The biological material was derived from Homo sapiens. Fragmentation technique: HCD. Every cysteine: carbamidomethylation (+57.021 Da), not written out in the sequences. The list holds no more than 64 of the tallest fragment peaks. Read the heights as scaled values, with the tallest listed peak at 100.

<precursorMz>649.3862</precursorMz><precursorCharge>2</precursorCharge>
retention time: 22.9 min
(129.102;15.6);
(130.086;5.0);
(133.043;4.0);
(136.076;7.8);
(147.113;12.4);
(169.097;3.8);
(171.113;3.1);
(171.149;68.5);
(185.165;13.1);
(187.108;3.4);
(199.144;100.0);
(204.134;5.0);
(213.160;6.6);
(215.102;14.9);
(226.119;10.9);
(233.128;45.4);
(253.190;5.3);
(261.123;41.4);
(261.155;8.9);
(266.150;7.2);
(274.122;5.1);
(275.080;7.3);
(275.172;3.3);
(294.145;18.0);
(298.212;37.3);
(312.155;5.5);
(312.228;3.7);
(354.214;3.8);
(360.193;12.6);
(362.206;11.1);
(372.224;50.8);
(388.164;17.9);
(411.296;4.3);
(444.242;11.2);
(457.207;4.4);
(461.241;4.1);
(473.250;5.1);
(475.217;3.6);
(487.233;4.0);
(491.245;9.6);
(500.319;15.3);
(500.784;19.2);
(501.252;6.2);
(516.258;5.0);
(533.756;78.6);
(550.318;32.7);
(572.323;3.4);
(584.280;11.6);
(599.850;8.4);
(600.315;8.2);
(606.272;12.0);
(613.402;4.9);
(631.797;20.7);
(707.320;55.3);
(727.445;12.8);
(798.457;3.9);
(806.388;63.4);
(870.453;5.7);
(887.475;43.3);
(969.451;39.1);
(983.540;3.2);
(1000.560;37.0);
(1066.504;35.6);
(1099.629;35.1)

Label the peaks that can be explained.
147.113 -> y1 +K, 275.172 -> y2 +Q, 372.224 -> y3 +P, 500.319 -> y4 +K, 613.402 -> y5 +L, 727.445 -> y6 +N, 887.475 -> y7 +C, 444.242 -> y7++, 1000.560 -> y8 +L, 500.784 -> y8++, 1099.629 -> y9 +V, 550.318 -> y9++, 599.850 -> y10++ +V, 199.144 -> b2 +VV, 298.212 -> b3 +V, 411.296 -> b4 +L, 798.457 -> b7 +CNL, 129.102 -> y1-H2O, 130.086 -> y1-NH3, 354.214 -> y3-H2O, 870.453 -> y7-NH3, 983.540 -> y8-NH3, 171.149 -> a2, 185.165 -> internal VL-CO, 213.160 -> internal VL, 226.119 -> internal PQ, 274.122 -> internal LC, 275.080 -> internal CN, 312.228 -> internal VVL, 388.164 -> internal LCN, 487.233 -> internal VLCN, 501.252 -> internal LCNL, 516.258 -> internal CNLK, 133.043 -> C(cam) immonium

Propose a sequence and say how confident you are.
VVVLCNLKPQK
P(correct): 0.99
Could also be: none in contention

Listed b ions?
b2, b3, b4 and b7.